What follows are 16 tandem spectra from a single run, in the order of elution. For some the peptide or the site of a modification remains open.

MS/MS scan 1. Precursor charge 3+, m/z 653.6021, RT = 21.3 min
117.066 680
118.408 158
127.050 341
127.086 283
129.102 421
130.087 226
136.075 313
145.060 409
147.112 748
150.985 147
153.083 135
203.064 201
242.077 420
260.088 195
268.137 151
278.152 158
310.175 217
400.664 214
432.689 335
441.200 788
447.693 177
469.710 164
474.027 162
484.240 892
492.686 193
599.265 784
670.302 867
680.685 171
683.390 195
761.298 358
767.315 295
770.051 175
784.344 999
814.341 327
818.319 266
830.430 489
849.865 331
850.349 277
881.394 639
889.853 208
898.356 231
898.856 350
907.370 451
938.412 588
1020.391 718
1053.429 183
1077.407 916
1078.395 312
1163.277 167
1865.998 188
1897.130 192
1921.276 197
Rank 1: GSDADRDTSDGPNADSSYK at M+1 (confidence 90%)
Theoretical neutral mass: 1956.7933 Da | Matched intensity: 76% | Bond coverage: 13 of 18 | Precursor neutral mass: 1957.784 Da (M+1 peak)
Assigned peaks:
mz,ion
117.066,a2
127.050,b2-H2O
129.102,y1-H2O
130.087,y1-NH3
136.075,immonium Y
145.060,b2
147.112,y1
203.064,int. SD
242.077,b3-H2O
260.088,b3
310.175,y2
400.664,b8-H2O²⁺
432.689,y8-NH3²⁺
441.200,y8²⁺
469.710,y9²⁺
484.240,y4
599.265,y5
670.302,y6
767.315,y7-NH3
784.344,y7
814.341,y15²⁺
818.319,b8
849.865,y16²⁺
881.394,y8
898.356,y17-H2O²⁺
898.856,y17-NH3²⁺
907.370,y17²⁺
938.412,y9
1020.391,b10
1053.429,y10
1077.407,b11

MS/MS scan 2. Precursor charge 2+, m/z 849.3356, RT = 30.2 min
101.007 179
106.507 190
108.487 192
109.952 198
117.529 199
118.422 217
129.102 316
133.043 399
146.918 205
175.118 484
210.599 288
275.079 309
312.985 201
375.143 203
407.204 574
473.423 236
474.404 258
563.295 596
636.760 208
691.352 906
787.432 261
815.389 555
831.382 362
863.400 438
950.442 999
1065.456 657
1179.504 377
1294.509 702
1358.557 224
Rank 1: GGC(+57.02)GADNDSGDGAGVMTR at M+1 (confidence 99%)
Theoretical neutral mass: 1695.6577 Da | Matched intensity: 52% | Bond coverage: 9 of 17 | Precursor neutral mass: 1696.657 Da (M+1 peak)
Assigned peaks:
mz,ion
133.043,immonium C(cam)
175.118,y1
275.079,b3
407.204,y3
563.295,y5
691.352,y7
863.400,y9
950.442,y10
1065.456,y11
1179.504,y12

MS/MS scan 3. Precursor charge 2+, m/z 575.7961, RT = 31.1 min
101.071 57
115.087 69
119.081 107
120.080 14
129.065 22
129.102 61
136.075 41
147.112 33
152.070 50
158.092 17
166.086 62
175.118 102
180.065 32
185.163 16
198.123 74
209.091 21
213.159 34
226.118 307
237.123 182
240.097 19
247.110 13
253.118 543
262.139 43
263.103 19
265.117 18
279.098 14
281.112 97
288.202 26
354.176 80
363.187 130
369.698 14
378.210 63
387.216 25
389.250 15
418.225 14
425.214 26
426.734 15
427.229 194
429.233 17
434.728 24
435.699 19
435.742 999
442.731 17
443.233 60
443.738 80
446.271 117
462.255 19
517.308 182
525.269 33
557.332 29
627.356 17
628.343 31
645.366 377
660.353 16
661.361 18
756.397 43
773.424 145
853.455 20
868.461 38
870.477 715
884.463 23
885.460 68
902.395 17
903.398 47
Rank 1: unidentified
Precursor neutral mass: 1149.578 Da

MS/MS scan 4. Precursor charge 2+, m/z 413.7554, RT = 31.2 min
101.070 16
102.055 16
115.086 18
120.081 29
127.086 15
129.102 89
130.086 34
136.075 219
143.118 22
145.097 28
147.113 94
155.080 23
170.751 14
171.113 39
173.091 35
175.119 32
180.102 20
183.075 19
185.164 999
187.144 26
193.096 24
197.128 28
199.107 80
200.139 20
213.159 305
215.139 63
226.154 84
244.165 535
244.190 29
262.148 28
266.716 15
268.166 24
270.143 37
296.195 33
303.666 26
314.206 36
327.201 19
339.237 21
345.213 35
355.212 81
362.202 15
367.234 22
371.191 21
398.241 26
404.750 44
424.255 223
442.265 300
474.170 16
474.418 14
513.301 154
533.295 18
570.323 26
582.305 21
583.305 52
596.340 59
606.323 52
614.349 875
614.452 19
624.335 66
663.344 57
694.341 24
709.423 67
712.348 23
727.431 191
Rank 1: VLTAPTPK (confidence 99%)
Theoretical neutral mass: 825.4960 Da | Matched intensity: 82% | Bond coverage: 7 of 7 | Precursor neutral mass: 825.496 Da
Assigned peaks:
mz,ion
129.102,y1-H2O
130.086,y1-NH3
145.097,int. TA-CO
147.113,y1
155.080,int. TA-H2O
171.113,int. PT-CO
173.091,int. TA
185.164,a2
187.144,int. LT-CO
197.128,int. LT-H2O
199.107,int. PT
213.159,b2
215.139,int. LT
226.154,y2-H2O
244.165,y2
270.143,int. TAP
296.195,b3-H2O
314.206,b3
327.201,y3-H2O
345.213,y3
355.212,y7-H2O²⁺
367.234,b4-H2O
371.191,int. TAPT
404.750,p-H2O²⁺
424.255,y4-H2O
442.265,y4
513.301,y5
596.340,y6-H2O
614.349,y6
709.423,y7-H2O
727.431,y7

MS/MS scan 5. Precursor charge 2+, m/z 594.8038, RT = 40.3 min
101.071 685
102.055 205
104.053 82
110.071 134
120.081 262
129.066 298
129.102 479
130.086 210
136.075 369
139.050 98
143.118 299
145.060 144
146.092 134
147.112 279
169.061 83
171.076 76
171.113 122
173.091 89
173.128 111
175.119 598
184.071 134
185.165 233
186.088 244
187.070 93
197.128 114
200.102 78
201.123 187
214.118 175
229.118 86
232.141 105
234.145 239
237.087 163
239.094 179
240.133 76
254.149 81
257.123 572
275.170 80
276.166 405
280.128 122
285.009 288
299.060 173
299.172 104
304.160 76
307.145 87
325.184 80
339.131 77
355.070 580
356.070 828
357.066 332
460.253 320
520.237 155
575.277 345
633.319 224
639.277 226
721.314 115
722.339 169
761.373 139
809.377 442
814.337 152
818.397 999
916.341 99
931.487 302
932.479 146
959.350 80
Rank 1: AGQIGQLEDTR at M+1 (confidence 99%)
Theoretical neutral mass: 1186.5942 Da | Matched intensity: 32% | Bond coverage: 8 of 10 | Precursor neutral mass: 1187.593 Da (M+1 peak)
Assigned peaks:
mz,ion
101.071,a2
102.055,immonium E
129.066,b2
175.119,y1
257.123,b3
276.166,y2
299.172,int. GQI
520.237,y4
633.319,y5
761.373,y6
818.397,y7
931.487,y8

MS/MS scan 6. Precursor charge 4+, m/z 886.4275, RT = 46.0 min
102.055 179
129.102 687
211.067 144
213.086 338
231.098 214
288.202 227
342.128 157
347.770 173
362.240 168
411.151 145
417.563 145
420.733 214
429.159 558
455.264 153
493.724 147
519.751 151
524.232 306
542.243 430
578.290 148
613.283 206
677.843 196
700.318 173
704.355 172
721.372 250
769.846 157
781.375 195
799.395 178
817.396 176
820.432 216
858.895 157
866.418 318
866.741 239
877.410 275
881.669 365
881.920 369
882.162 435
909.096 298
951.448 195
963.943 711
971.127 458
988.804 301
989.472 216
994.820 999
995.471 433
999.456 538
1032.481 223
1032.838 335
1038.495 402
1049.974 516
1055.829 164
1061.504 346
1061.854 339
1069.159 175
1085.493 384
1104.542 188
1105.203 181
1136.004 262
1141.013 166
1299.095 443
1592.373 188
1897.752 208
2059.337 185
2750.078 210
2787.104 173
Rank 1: ETESIASVKPSAATATAGEDKEAASTSTETEESKK at M+1 (confidence 90%)
Theoretical neutral mass: 3540.6803 Da | Matched intensity: 61% | Bond coverage: 15 of 34 | Precursor neutral mass: 3541.681 Da (M+1 peak)
Assigned peaks:
mz,ion
102.055,a1
129.102,y1-H2O
213.086,b2-H2O
231.098,b2
342.128,b3-H2O
362.240,y3
429.159,b4-H2O
519.751,y9²⁺
542.243,b5-H2O
613.283,b6-H2O
677.843,b14-H2O²⁺
700.318,y20³⁺
704.355,y6-NH3
721.372,y6
781.375,y23³⁺
799.395,b8-H2O
817.396,b8
866.418,y26³⁺
881.669,p-H2O⁴⁺
881.920,p-NH3⁴⁺
909.096,y27³⁺
951.448,y8
963.943,y18²⁺
971.127,y29³⁺
994.820,y30³⁺
999.456,y19²⁺
1038.495,y9
1049.974,y20²⁺
1061.504,y32³⁺
1085.493,y21²⁺
1104.542,y33³⁺
1299.095,y26²⁺

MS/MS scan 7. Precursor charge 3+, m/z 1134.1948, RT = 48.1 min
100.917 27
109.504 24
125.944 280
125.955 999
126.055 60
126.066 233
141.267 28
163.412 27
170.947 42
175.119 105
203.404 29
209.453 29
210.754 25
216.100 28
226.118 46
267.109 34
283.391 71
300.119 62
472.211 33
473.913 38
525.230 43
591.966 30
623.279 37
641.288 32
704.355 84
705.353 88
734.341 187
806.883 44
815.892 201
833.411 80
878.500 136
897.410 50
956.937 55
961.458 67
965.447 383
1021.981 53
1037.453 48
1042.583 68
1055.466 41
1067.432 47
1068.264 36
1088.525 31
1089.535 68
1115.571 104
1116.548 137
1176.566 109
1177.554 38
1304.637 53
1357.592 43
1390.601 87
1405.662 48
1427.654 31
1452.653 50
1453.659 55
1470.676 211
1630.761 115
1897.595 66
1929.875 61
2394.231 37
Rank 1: EHTSSVQQSASSQLPSDPQTQSQQVSNQTER at M+1 (confidence 99%)
Theoretical neutral mass: 3398.5571 Da | Matched intensity: 45% | Bond coverage: 15 of 30 | Precursor neutral mass: 3399.563 Da (M+1 peak)
Assigned peaks:
mz,ion
175.119,y1
216.100,int. QS
226.118,int. PQ
267.109,b2
300.119,int. PSD
472.211,int. QSQQ
525.230,int. PSDPQ
623.279,b6-H2O
641.288,b6
734.341,y6
806.883,y14-H2O²⁺
815.892,y14²⁺
833.411,y7
897.410,b8
956.937,y17-NH3²⁺
961.458,y8
965.447,y17²⁺
1021.981,y18²⁺
1037.453,b10-H2O
1055.466,b10
1089.535,y9
1176.566,y10
1304.637,y11
1357.592,b13
1405.662,y12
1452.653,b14-H2O
1453.659,b14-NH3
1470.676,b14
1630.761,y14
1929.875,y17

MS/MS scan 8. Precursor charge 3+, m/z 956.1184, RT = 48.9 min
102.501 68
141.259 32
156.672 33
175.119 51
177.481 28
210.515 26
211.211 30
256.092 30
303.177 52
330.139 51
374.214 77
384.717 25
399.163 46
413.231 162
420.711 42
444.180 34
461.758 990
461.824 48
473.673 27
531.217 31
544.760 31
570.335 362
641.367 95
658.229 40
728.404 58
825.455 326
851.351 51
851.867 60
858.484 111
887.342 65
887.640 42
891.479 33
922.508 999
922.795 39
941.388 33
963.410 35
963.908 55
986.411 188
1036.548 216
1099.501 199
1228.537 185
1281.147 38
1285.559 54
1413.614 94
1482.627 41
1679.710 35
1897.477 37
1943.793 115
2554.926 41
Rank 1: DSATSSSHNVLEGQSNSQNPPSAPVAQR at M+1 (confidence 95%)
Theoretical neutral mass: 2864.3285 Da | Matched intensity: 80% | Bond coverage: 15 of 27 | Precursor neutral mass: 2865.333 Da (M+1 peak)
Assigned peaks:
mz,ion
175.119,y1
256.092,b3-H2O
303.177,y2
330.139,int. QSN
374.214,y3
399.163,int. SSSH
413.231,y8²⁺
444.180,b9²⁺
461.758,y9²⁺
570.335,y5
641.367,y6
728.404,y7
825.455,y8
887.342,b9
922.508,y9
963.410,b19-H2O²⁺
963.908,b19-NH3²⁺
986.411,b10
1036.548,y10
1099.501,b11
1228.537,b12
1285.559,b13
1413.614,b14
1482.627,b15-H2O

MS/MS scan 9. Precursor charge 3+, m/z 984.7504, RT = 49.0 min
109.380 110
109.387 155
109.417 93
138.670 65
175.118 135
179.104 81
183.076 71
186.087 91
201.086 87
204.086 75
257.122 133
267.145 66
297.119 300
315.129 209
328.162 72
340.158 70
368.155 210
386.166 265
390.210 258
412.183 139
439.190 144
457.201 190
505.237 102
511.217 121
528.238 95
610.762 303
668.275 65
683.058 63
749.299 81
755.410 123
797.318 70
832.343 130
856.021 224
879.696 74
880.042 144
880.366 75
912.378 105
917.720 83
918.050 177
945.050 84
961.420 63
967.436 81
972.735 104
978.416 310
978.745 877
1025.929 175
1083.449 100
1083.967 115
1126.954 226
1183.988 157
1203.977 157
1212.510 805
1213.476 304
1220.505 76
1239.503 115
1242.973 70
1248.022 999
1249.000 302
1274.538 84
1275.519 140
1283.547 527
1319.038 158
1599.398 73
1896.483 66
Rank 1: EANAAAGNSDESKLEEDAREDEDDSQR at M+1 (confidence 99%)
Theoretical neutral mass: 2950.2296 Da | Matched intensity: 72% | Bond coverage: 17 of 26 | Precursor neutral mass: 2951.229 Da (M+1 peak)
Assigned peaks:
mz,ion
175.118,y1
183.076,b2-H2O
186.087,int. AN
201.086,b2
257.122,int. ANA
297.119,b3-H2O
315.129,b3
328.162,int. ANAA
368.155,b4-H2O
386.166,b4
390.210,y3
439.190,b5-H2O
457.201,b5
505.237,y4
511.217,b6-NH3
528.238,b6
610.762,y10²⁺
668.275,y11²⁺
749.299,y6
797.318,y13²⁺
917.720,y25³⁺
918.050,y25³⁺ isotope
961.420,y16²⁺
978.416,p-H2O³⁺
978.745,p-NH3³⁺
1025.929,y17²⁺
1083.449,y18²⁺
1126.954,y19²⁺
1183.988,y20²⁺
1203.977,y21-NH3²⁺
1212.510,y21²⁺
1220.505,y10
1239.503,y22-NH3²⁺
1248.022,y22²⁺
1274.538,y23-H2O²⁺
1283.547,y23²⁺
1319.038,y24²⁺

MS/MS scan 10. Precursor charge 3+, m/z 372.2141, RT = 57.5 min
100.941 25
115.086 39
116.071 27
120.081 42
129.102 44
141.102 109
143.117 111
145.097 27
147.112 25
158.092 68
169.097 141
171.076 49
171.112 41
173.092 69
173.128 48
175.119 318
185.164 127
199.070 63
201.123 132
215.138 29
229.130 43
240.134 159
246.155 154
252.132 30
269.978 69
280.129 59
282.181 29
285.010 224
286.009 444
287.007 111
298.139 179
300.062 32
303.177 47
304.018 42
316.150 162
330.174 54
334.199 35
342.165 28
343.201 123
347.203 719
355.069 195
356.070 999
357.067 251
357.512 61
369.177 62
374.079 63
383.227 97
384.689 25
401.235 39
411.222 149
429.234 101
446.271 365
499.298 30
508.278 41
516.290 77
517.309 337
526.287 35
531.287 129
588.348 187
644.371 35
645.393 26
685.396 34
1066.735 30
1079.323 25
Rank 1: ESVLPAAVTAR at M+1 (confidence 99%)
Theoretical neutral mass: 1112.6190 Da | Matched intensity: 54% | Bond coverage: 8 of 10 | Precursor neutral mass: 1113.620 Da (M+1 peak)
Assigned peaks:
mz,ion
141.102,int. PA-CO
143.117,int. AV-CO
145.097,int. TA-CO
158.092,y1-NH3
169.097,int. PA
171.112,int. AV
173.092,int. TA
173.128,int. VT-CO
175.119,y1
199.070,b2-H2O
201.123,int. VT
229.130,y2-NH3
240.134,int. PAA
246.155,y2
282.181,int. LPA
298.139,b3-H2O
316.150,b3
330.174,y3-NH3
334.199,y7-H2O²⁺
343.201,y7²⁺
347.203,y3
401.235,a4
411.222,b4-H2O
429.234,b4
446.271,y4
499.298,y5-H2O
508.278,b5-H2O
517.309,y5
526.287,b5
588.348,y6
685.396,y7

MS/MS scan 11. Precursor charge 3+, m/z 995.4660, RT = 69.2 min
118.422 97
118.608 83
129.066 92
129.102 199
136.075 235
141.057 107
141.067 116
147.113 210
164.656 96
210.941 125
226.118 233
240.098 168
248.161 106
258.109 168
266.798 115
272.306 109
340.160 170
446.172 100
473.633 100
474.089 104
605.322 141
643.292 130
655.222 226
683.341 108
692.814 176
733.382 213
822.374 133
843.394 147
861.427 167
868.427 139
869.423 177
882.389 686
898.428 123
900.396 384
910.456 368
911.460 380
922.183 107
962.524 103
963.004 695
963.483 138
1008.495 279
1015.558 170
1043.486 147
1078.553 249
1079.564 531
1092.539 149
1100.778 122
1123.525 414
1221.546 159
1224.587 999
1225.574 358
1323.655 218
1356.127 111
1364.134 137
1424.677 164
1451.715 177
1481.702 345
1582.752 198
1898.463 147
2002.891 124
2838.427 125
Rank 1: EQN(+0.98)GNEKVPQNYTGTVTDFQQNSSGIK (confidence 75%); alternatively EQNGN(+0.98)EKVPQNYTGTVTDFQQNSSGIK (confidence 15%)
Precursor neutral mass: 2983.376 Da
Assigned peaks, taking the likeliest candidate:
mz,ion
129.102,y1-H2O
136.075,immonium Y
147.113,y1
226.118,int. PQ
240.098,b2-H2O
258.109,b2
340.160,int. PQN
605.322,y6
655.222,b6-H2O
692.814,b12-H2O²⁺
733.382,y7
822.374,b15-H2O²⁺
861.427,y8
882.389,b8-H2O
900.396,b8
1008.495,y9
1092.539,y20²⁺
1123.525,y10
1221.546,b11-H2O
1224.587,y11
1323.655,y12
1364.134,y25²⁺
1424.677,y13
1481.702,y14
1582.752,y15

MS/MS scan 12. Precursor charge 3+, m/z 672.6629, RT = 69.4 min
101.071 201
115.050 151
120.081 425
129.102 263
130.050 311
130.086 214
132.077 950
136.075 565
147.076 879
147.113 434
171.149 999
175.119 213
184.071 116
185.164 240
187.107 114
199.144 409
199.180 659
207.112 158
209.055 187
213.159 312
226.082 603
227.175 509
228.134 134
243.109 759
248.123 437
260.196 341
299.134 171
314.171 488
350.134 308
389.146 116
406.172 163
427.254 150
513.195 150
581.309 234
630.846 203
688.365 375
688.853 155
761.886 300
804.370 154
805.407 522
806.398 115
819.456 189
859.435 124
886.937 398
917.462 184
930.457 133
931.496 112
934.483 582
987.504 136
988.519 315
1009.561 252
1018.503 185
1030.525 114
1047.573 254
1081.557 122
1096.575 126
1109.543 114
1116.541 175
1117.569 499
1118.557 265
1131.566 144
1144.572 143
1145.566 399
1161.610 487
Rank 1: NQYSFDVNIDSNKTEIK at M+1 (confidence 99%)
Theoretical neutral mass: 2013.9643 Da | Matched intensity: 40% | Bond coverage: 10 of 16 | Precursor neutral mass: 2014.967 Da (M+1 peak)
Assigned peaks:
mz,ion
101.071,immonium Q
120.081,immonium F
129.102,y1-H2O
130.086,y1-NH3
136.075,immonium Y
147.113,y1
226.082,b2-NH3
243.109,b2
260.196,y2
350.134,int. SFD
389.146,b3-NH3
406.172,b3
513.195,int. YSFD
581.309,y10²⁺
630.846,y11²⁺
761.886,y13²⁺
805.407,y14²⁺
819.456,y7
886.937,y15²⁺
917.462,y8-NH3
934.483,y8
1047.573,y9
1161.610,y10

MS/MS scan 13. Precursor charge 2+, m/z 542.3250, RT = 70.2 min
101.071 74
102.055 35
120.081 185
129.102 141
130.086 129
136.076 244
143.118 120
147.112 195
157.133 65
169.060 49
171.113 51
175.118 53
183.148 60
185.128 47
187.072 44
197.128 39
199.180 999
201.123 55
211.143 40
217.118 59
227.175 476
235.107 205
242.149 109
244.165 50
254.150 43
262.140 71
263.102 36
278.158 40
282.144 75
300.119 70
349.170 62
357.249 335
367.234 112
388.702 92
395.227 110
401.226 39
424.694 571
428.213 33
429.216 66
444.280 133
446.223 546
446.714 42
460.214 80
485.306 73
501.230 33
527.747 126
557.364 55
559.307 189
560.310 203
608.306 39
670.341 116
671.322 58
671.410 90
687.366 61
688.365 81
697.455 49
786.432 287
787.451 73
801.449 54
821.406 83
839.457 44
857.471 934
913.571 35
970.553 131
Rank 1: LLAN(+0.98)NLSPLK (confidence 95%)
Theoretical neutral mass: 1082.6336 Da | Matched intensity: 49% | Bond coverage: 8 of 9 | Precursor neutral mass: 1082.635 Da
Assigned peaks:
mz,ion
129.102,y1-H2O
130.086,y1-NH3
147.112,y1
157.133,int. LA-CO
183.148,int. PL-CO
185.128,int. LA
187.072,int. AN(+0.98)
199.180,a2
201.123,int. LS
211.143,int. PL
227.175,b2
357.249,y3
395.227,b4-H2O
444.280,y4
557.364,y5
671.410,y6
786.432,y7
839.457,y8-H2O
857.471,y8
970.553,y9

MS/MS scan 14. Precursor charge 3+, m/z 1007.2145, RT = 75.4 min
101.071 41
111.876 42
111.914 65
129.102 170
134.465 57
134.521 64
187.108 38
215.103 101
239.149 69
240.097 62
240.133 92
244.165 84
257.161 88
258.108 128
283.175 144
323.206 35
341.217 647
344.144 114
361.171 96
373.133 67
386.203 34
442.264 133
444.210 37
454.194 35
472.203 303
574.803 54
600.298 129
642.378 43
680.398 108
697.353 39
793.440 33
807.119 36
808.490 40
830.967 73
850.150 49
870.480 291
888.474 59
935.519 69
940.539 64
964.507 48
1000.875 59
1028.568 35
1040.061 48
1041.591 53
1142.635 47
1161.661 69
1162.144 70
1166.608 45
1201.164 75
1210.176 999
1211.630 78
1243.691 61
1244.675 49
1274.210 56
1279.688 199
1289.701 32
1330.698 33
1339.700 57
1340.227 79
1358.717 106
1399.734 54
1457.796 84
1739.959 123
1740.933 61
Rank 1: VDEQKPPGITTLPGKVDTTTGQITVTPPK at M+1 (confidence 99%)
Theoretical neutral mass: 3017.6285 Da | Matched intensity: 83% | Bond coverage: 19 of 28 | Precursor neutral mass: 3018.622 Da (M+1 peak)
Assigned peaks:
mz,ion
101.071,immonium Q
129.102,y1-H2O
187.108,a2
215.103,b2
240.097,int. EQ-H2O
244.165,y2
257.161,int. QK
258.108,int. EQ
283.175,int. PGK
323.206,y3-H2O
341.217,y3
344.144,b3
361.171,int. TTTG
373.133,int. DEQ
386.203,int. EQK
442.264,y4
444.210,a4
454.194,b4-H2O
472.203,b4
574.803,b11-H2O²⁺
600.298,b5
642.378,y6
697.353,b6
793.440,y15²⁺
830.967,b16²⁺
870.480,y17²⁺
888.474,b17²⁺
935.519,y27³⁺
940.539,y9
964.507,b9
1000.875,p-H2O³⁺
1040.061,b20²⁺
1041.591,y10
1142.635,y11
1161.661,y23²⁺
1166.608,b11
1201.164,y24-H2O²⁺
1210.176,y24²⁺
1243.691,y12
1274.210,y25²⁺
1279.688,b12
1330.698,b26-H2O²⁺
1339.700,b26²⁺
1358.717,y13
1457.796,y14
1739.959,y17

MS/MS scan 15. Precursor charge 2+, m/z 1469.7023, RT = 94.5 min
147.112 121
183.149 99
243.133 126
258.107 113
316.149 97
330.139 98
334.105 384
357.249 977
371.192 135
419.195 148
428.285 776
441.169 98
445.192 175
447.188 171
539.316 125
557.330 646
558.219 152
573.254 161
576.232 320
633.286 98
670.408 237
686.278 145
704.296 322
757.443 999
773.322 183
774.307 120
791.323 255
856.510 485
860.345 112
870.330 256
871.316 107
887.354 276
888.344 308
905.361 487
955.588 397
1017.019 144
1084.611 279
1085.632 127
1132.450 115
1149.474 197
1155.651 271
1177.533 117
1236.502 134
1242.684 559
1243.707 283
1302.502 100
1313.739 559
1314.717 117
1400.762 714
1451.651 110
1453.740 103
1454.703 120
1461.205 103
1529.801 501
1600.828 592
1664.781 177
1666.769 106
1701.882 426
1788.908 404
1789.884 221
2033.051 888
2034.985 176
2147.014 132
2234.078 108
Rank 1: MSDLEQSNPFSTAESASAEVVSLEAPIK at M+1 (confidence 98%)
Theoretical neutral mass: 2936.3961 Da | Matched intensity: 84% | Bond coverage: 23 of 27 | Precursor neutral mass: 2937.390 Da (M+1 peak)
Assigned peaks:
mz,ion
147.112,y1
243.133,int. LE
258.107,int. EQ
316.149,int. SDL
330.139,int. QSN
334.105,b3
357.249,y3
371.192,int. LEQ
419.195,a4
428.285,y4
445.192,int. SDLE
447.188,b4
539.316,y5-H2O
557.330,y5
558.219,b5-H2O
576.232,b5
633.286,int. PFSTAE
670.408,y6
686.278,b6-H2O
704.296,b6
757.443,y7
773.322,b7-H2O
774.307,b7-NH3
791.323,b7
856.510,y8
887.354,b8-H2O
888.344,b8-NH3
905.361,b8
955.588,y9
1017.019,y20²⁺
1084.611,y10
1132.450,b10-NH3
1149.474,b10
1155.651,y11
1236.502,b11
1242.684,y12
1313.739,y13
1400.762,y14
1529.801,y15
1600.828,y16
1701.882,y17
1788.908,y18
2033.051,y20
2234.078,y22

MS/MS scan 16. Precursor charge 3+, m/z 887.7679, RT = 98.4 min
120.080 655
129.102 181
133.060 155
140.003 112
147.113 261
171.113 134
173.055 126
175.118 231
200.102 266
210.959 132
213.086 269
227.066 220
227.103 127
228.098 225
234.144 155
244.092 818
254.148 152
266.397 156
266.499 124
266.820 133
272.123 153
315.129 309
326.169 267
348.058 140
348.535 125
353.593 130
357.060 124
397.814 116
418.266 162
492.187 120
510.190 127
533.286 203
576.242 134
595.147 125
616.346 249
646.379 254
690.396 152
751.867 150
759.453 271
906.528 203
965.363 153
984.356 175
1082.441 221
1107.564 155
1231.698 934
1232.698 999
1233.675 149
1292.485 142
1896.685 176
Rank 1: DQAEASM(+15.99)SFVSASTPDLFLLDLASK at M+2 (confidence 90%)
Theoretical neutral mass: 2658.2735 Da | Matched intensity: 64% | Bond coverage: 11 of 24 | Precursor neutral mass: 2660.282 Da (M+2 peak)
Assigned peaks:
mz,ion
120.080,immonium F
129.102,y1-H2O
147.113,y1
200.102,int. QA
213.086,int. PD
227.066,b2-NH3
234.144,y2
244.092,b2
272.123,int. AEA
315.129,b3
326.169,int. PDL
418.266,y4
533.286,y5
616.346,y11²⁺
646.379,y6
759.453,y7
906.528,y8
965.363,b9-H2O
1082.441,b10
1231.698,y11
1232.698,y11 isotope

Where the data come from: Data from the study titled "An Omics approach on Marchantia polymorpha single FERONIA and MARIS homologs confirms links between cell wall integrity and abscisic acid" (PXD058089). The origin of the sample is Marchantia polymorpha. Sample details: run type: fraction series; material: thallus with rhizoids; pooled conditions: Tak-1, Tak-2, Mpfer-1, Mpmri-1; extract: strong cation exchange fractionation; fraction: SCX fraction 5. Proteins were digested with trypsin. Instrument: Q Exactive Plus, HCD.